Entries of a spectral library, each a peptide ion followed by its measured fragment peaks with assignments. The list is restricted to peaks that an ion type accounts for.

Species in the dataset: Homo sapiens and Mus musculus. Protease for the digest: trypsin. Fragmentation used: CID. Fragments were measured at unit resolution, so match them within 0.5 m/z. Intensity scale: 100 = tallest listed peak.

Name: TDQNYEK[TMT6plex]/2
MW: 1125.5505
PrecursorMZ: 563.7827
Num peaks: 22
217.2 4 b2
345.0 4 b3
376.2 47 y1
442.1 6 b4-NH3
446.7 11 y5-H2O++
455.8 36 y5++
459.3 13 b4
487.4 2 y2-H2O
505.3 100 y2
555.1 41 p-H2O++
604.2 10 b5-H2O
605.2 21 b5-NH3
622.3 30 b5
623.2 4 b5 M+1
668.4 26 y3
669.6 2 y3 M+1
733.2 5 b6-H2O
734.2 7 b6-NH3
751.2 16 b6
782.5 21 y4
783.5 4 y4 M+1
893.4 2 y5-NH3
Assignment confidence: confident

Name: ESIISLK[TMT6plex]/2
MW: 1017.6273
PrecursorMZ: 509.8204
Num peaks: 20
199.0 5 b2-H2O
312.0 15 b3-H2O
330.2 17 b3
345.2 4 y4++
376.2 100 y1
377.1 6 y1 M+1
401.7 7 y5++
415.3 14 a4
425.3 23 b4-H2O
443.3 38 b4
444.4 2 b4 M+1
489.3 38 y2
490.3 2 y2 M+1
500.8 11 p-H2O++
530.3 12 b5
576.3 98 y3
577.3 7 y3 M+1
625.2 18 b6-H2O
643.3 16 b6
689.5 34 y4
Assignment confidence: confident